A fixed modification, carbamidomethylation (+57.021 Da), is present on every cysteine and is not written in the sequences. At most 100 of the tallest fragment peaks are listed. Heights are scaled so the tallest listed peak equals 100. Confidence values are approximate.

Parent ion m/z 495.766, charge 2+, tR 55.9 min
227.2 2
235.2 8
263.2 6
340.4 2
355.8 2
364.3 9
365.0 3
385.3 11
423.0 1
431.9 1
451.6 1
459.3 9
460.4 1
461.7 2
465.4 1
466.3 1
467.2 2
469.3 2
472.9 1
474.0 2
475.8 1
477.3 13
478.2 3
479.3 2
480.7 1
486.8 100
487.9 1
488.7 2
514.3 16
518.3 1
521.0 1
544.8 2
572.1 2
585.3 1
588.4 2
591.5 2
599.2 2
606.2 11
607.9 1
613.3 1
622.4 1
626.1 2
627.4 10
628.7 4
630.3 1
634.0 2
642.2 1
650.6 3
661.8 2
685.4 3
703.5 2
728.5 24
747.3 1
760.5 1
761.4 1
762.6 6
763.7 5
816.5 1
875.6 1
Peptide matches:
#1 DFTLEPLR (secure, 99%)
Modifications: none
Calculated mass: 989.5182 Da
Cleavages seen: 4 of 7
Species: Mus musculus
Neutral mass: 989.517 Da
Order not fixed by the main ion series: D1-F2, P6-R8
Ion assignments: a2 235.2, b2 263.2, b3 364.3, y6++ 365.0, y3 385.3, b4-H2O 459.3, b4-H2O 13C 460.4, b4 477.3, b4 13C 478.2, p-H2O++ 486.8, y4 514.3, b5 606.2, y5 627.4, b6-H2O 685.4, y6 728.5

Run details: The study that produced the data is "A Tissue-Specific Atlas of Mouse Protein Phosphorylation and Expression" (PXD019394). Sample species: Mus musculus. Protease: trypsin. Instrument = LTQ Orbitrap; fragmentation = CID. Fragments were measured at unit resolution, so match them within 0.5 m/z.